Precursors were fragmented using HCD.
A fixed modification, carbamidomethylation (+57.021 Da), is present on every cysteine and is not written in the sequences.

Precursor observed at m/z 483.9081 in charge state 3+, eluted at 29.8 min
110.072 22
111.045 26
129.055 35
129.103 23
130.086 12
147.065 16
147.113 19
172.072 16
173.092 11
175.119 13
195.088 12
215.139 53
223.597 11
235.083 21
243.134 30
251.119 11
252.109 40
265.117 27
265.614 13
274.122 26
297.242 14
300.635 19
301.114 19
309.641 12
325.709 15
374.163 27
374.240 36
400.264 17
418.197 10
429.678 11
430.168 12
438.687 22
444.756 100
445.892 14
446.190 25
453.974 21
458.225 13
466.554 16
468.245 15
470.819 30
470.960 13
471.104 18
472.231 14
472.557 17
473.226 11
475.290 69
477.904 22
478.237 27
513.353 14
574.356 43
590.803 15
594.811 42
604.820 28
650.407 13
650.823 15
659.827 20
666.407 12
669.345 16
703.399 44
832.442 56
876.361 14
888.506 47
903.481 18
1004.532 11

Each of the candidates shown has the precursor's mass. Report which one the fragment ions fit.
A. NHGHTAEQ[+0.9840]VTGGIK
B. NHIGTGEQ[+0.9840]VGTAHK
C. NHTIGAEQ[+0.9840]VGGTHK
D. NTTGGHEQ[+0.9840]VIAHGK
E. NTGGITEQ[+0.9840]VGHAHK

A
b and y ions matched: 16 for A, 2 for B, 2 for C, 2 for D and 1 for E.

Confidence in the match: confident
Marked peaks: 110.072 [immonium H], 129.103 [y1-H2O], 130.086 [y1-NH3], 147.113 [y1], 173.092 [internal TA], 195.088 [internal HG], 223.597 [b4²⁺], 235.083 [b2-NH3], 252.109 [b2], 265.117 [b5-H2O²⁺], 274.122 [b5²⁺], 300.635 [b6-H2O²⁺], 309.641 [b6²⁺], 374.163 [b7²⁺], 374.240 [y4], 418.197 [a4], 429.678 [b8-H2O²⁺], 430.168 [b8-NH3²⁺], 438.687 [b8²⁺], 445.892 [y13³⁺], 446.190 [b4], 475.290 [y5], 477.904 [p-H2O³⁺], 478.237 [p-NH3³⁺], 574.356 [y6], 590.803 [y12-H2O²⁺], 659.827 [y13-NH3²⁺], 703.399 [y7], 832.442 [y8], 876.361 [b8], 903.481 [y9], 1004.532 [y10]